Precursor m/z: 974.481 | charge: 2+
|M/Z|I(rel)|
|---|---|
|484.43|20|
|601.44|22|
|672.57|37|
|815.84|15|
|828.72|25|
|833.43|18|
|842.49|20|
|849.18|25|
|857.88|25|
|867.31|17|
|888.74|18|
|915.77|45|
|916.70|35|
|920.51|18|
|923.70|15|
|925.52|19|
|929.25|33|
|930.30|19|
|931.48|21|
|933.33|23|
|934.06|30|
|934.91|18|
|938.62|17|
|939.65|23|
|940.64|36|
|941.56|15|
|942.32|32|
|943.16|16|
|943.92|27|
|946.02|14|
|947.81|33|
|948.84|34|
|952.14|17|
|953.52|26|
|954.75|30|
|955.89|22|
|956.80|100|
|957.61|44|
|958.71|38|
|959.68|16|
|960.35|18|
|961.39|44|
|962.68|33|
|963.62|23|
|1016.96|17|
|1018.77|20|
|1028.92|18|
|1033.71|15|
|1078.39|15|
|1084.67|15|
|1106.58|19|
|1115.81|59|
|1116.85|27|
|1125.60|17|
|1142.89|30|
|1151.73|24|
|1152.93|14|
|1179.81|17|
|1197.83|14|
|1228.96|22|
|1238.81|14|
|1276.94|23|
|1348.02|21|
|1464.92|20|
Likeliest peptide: YAQDNQISLSGVAGTGPGGR (high)
Modifications: none
Formula: C81H130N26O30
Theoretical neutral mass: 1946.9446 Da
Matched intensity: 24%
Bond coverage: 8 of 19
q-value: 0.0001
From protein: Acetyltransferase component of pyruvate dehydrogenase complex (SELMODRAFT_121442, D8RIN1)
Organism: Selaginella moellendorffii
Order not fixed by the main ion series: Y1-A2, Q3-Q6, G11-V12, G14-R20
Ions assigned:
- 1115.81: y13
- 915.77: y11
- 672.57: y8
- 1116.85: y13 isotope
- 857.88: y18(2+)
- 828.72: y10
- 1276.94: b12
- 601.44: y7
- 1228.96: y14
- 1348.02: b13
- 833.43: b7
- 920.51: b8
- 1028.92: y12
- 1033.71: b9

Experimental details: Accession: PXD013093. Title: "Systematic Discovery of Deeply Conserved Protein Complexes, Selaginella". The origin of the sample is Selaginella moellendorffii. Sample details: run type: fraction series; material: green tissue; extract: native protein extract, size exclusion chromatography; fraction: SEC fraction 20. Digestion enzyme: trypsin. Note that the instrument was Orbitrap Fusion Lumos. Fragment m/z values are accurate only to about 0.5.